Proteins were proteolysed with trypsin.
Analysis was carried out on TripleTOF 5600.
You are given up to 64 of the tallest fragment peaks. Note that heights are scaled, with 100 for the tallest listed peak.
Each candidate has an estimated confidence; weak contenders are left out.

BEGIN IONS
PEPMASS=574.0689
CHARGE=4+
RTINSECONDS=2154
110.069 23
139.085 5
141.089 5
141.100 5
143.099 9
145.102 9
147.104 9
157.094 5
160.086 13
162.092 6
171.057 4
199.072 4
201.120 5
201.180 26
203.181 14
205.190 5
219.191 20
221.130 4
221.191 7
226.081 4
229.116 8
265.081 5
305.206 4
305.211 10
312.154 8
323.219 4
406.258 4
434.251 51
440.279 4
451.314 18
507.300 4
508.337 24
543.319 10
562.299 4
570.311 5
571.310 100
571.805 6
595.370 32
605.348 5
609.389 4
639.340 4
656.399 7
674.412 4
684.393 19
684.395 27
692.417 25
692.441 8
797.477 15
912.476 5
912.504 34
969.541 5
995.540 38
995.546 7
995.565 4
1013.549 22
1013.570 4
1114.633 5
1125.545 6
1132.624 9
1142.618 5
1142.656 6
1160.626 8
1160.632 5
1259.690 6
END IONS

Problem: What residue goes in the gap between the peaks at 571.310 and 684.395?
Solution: Taking the difference yields 113.085, in agreement with leucine or isoleucine (L/I), residue mass 113.084.

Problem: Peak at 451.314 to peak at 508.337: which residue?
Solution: The step is 57.023; glycine (G) has residue mass 57.021 and matches it.

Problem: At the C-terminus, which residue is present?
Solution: Lysine (K)

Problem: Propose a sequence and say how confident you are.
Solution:
1. [iTRAQ8plex]-EHIIDTFVVENPSGK[iTRAQ8plex] | 0.99

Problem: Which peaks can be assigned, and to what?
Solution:
451.314: y1+
508.337: y2+
595.370: y3+
692.417: y4+
434.251: b1+
571.310: b2+
684.395: b3+
797.477: b4+
912.504: b5+
1013.549: b6+
1160.626: b7+
1259.690: b8+
674.412: y4-H2O+
995.546: b6-H2O+
1142.618: b7-H2O+
571.805: b7-H2O++
406.258: a1+
543.319: a2+
656.399: a3+
1132.624: a7+
229.116: internal-ID
110.069: immonium H
305.211: whole tag

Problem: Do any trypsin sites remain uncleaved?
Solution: No missed cleavages.

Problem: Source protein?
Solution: Glycylpeptide N-tetradecanoyltransferase 2 (Nmt2, O70311), residues 412 to 426.